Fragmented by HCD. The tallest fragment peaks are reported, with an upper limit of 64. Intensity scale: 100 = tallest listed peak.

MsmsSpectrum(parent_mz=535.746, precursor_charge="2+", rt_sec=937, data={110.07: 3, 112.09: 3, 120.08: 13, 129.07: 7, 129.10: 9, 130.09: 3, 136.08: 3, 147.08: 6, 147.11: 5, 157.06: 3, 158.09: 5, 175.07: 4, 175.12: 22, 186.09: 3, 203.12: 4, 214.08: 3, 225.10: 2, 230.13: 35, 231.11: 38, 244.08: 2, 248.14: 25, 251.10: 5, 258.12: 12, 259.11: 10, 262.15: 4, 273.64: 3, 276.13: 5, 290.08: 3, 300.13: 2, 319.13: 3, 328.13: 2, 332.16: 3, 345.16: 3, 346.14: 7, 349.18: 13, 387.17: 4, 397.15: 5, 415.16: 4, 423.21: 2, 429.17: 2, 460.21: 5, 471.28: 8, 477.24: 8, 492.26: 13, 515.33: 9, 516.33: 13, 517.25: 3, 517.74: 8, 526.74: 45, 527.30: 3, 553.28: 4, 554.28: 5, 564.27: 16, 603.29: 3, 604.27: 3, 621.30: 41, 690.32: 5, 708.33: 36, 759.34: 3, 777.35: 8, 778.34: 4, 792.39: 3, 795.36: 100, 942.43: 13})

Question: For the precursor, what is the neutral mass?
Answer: Applying (m/z − 1.00728) × 2 yields 1069.477 Da.

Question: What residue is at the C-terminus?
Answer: Arginine (R).

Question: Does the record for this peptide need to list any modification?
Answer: No, none to report.

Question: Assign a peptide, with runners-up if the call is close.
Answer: QFSSGSQSSR
Probability correct: 99%
Not ruled out: n/a

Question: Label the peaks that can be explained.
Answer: 175.12 is y1, 262.15 is y2, 349.18 is y3, 477.24 is y4, 564.27 is y5, 621.30 is y6, 708.33 is y7, 795.36 is y8, 942.43 is y9, 276.13 is b2, 158.09 is y1-NH3, 332.16 is y3-NH3, 460.21 is y4-NH3, 273.64 is y5-H2O++, 603.29 is y6-H2O, 604.27 is y6-NH3, 690.32 is y7-H2O, 777.35 is y8-H2O, 778.34 is y8-NH3, 258.12 is b2-H2O, 259.11 is b2-NH3, 345.16 is b3-H2O, 346.14 is b3-NH3, 248.14 is a2, 526.74 is prec-H2O++, 147.08 is internal-SS-CO, 157.06 is internal-SS-H2O, 175.07 is internal-SS, 319.13 is internal-SSGS, 112.09 is R-NH3 immonium, 120.08 is F immonium

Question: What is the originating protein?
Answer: Keratin, type I cytoskeletal 14 (KRT14, P02533), residues 430 to 439.

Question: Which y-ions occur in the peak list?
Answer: y1, y2, y3, y4, y5, y6, y7, y8 and y9.

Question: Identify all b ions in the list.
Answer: b2.

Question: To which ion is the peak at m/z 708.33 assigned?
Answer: What appears at m/z 708.33 is y7, namely the last 7 residues (SGSQSSR), charge 1+.